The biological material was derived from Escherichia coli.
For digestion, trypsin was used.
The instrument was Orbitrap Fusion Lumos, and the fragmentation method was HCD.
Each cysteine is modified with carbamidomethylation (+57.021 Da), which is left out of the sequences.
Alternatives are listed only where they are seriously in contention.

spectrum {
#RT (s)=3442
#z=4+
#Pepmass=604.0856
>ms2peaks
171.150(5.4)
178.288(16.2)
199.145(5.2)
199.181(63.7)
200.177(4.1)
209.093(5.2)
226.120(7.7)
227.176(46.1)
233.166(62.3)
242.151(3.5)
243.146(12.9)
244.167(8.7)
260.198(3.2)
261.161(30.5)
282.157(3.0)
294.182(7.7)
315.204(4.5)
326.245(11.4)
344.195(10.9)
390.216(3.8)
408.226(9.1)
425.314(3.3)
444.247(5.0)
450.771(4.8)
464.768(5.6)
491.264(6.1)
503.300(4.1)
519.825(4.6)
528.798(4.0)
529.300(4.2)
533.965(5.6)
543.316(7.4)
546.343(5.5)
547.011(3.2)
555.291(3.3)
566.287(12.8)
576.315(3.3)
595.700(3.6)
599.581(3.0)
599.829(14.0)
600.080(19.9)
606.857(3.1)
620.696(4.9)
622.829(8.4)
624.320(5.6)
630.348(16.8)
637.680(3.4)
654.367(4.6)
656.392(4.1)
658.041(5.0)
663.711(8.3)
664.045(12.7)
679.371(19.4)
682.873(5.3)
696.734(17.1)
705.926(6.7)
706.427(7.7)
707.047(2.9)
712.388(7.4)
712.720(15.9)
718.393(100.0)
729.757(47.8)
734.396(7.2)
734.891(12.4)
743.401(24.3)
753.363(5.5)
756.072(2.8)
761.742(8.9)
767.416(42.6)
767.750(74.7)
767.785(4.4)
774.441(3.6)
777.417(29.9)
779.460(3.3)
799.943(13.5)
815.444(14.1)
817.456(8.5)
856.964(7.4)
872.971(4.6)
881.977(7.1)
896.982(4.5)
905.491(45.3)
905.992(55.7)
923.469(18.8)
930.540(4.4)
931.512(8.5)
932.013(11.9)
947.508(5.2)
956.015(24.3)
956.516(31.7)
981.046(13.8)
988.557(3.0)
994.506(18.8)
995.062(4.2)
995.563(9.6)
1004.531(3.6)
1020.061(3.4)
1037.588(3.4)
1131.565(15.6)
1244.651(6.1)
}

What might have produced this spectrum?
LFNKTPNIQIIHAGLECGLFK, probability 0.99

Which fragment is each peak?
II-CO internal = 199.181, II internal = 227.176, a2 = 233.166, IQ internal = 242.151, NK internal = 243.146, b2 = 261.161, y2 = 294.182, NKT internal = 344.195, FNK internal = 390.216, b7²⁺ = 408.226, b8²⁺ = 464.768, FNKT internal = 491.264, b4 = 503.300, b9²⁺ = 528.798, b9²⁺ 13C = 529.300, y10²⁺ = 566.287, p-H2O⁴⁺ = 599.581, p-NH3⁴⁺ = 599.829, p-NH3⁴⁺ 13C = 600.080, y11²⁺ = 622.829, y5 = 624.320, y17³⁺ = 637.680, y12²⁺ = 679.371, y19³⁺ = 718.393, y13-H2O²⁺ = 734.396, y13-NH3²⁺ = 734.891, y13²⁺ = 743.401, y6 = 753.363, y20³⁺ = 767.416, y20³⁺ 13C = 767.750, b14²⁺ = 774.441, y14²⁺ = 799.943, b7 = 815.444, y15²⁺ = 856.964, y16-NH3²⁺ = 896.982, y16²⁺ = 905.491, y16²⁺ 13C = 905.992, y8 = 923.469, y17-NH3²⁺ = 947.508, y17²⁺ = 956.015, y17²⁺ 13C = 956.516, y9 = 994.506, y18²⁺ = 1020.061, y10 = 1131.565, y11 = 1244.651

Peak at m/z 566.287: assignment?
Identity of m/z 566.287: y10²⁺ - the last 10 residues (HAGLECGLFK), charge 2+.

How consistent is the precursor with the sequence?
The calculated m/z comes out at 604.0820, for an error of +6.0 ppm.

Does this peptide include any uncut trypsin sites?
1 found, after K4.